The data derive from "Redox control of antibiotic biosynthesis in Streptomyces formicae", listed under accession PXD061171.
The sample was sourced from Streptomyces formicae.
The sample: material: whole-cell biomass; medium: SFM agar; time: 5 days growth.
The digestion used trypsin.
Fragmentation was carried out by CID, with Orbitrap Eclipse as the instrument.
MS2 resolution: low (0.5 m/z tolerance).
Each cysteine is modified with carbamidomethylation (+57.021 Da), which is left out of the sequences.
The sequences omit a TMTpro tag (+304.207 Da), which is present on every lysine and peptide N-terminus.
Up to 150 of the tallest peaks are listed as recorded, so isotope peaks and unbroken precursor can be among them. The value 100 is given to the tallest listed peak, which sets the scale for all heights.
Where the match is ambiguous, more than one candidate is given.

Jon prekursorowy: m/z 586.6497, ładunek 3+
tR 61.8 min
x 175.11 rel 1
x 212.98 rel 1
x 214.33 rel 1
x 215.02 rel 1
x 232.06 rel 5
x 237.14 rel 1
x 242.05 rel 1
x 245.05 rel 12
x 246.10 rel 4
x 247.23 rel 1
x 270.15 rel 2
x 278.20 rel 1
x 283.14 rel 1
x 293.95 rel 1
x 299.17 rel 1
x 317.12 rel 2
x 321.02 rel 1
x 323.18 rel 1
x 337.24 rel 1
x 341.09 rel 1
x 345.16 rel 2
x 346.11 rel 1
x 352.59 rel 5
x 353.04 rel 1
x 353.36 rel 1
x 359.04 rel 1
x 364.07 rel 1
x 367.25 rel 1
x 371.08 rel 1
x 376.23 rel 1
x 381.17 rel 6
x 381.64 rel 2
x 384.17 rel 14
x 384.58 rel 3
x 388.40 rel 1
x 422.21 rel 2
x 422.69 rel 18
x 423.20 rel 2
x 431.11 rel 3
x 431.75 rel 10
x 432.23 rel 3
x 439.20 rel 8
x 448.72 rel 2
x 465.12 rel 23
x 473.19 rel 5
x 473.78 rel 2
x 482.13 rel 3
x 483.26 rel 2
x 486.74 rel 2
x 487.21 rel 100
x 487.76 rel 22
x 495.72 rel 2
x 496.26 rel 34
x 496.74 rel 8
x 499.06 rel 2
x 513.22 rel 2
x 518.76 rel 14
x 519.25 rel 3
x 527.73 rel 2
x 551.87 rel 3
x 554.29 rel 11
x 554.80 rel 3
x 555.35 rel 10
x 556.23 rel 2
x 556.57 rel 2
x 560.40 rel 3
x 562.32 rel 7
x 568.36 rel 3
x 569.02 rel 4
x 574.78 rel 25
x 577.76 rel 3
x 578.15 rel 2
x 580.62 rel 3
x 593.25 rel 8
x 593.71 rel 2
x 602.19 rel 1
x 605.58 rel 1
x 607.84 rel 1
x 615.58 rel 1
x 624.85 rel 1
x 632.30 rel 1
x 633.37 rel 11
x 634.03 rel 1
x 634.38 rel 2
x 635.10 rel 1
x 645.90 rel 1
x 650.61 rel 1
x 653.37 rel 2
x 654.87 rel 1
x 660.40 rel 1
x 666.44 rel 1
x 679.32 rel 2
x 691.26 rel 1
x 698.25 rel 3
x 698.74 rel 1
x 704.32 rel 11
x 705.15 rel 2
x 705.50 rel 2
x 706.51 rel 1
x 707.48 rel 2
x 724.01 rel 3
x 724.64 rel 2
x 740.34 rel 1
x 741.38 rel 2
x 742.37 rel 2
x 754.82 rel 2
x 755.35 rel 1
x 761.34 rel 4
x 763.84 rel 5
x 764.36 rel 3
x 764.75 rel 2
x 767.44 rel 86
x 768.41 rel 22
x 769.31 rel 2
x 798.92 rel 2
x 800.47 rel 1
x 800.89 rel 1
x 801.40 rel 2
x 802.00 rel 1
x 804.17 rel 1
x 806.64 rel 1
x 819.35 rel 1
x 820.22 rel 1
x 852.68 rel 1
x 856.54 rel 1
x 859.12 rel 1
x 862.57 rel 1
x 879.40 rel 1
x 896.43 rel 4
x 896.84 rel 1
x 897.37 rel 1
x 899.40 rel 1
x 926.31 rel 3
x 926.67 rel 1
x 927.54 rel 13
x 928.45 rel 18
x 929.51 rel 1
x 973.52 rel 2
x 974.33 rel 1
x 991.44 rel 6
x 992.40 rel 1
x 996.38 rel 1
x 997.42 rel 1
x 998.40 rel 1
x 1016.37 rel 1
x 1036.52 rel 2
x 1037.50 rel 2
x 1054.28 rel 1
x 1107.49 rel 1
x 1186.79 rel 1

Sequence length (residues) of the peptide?
15 residues long.

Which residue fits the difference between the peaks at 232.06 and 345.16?
The gap equals 113.10 and corresponds to leucine or isoleucine (L/I), which has a residue mass of 113.08.

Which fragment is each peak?
- 232.06: y2
- 345.16: y3
- 555.35: y5
- 767.44: y7
- 384.17: y7(2+)
- 896.43: y8
- 448.72: y8(2+)
- 527.73: y10(2+)
- 562.32: b3
- 633.37: b4
- 704.32: b5
- 761.34: b6
- 431.75: b7(2+)
- 991.44: b8
- 496.26: b8(2+)
- 763.84: b13(2+)
- 1036.52: y10-H2O
- 518.76: y10-H2O(2+)
- 554.29: y11-H2O(2+)
- 473.19: b2-H2O
- 422.69: b7-H2O(2+)
- 487.21: b8-H2O(2+)
- 593.25: b10-H2O(2+)
- 556.23: y5+i
- 705.15: b5+i
- 768.41: y7+i
- 992.40: b8+i
- 1037.50: y10-H2O+i

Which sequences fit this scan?
DAAAAGTEPDPLLGR (secure)

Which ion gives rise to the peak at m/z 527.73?
The signal at m/z 527.73 is annotated y10(2+): the last 10 residues (GTEPDPLLGR), charge 2+.

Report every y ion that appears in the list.
y2, y3, y5, y7, y8 and y10.

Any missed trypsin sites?
No, none.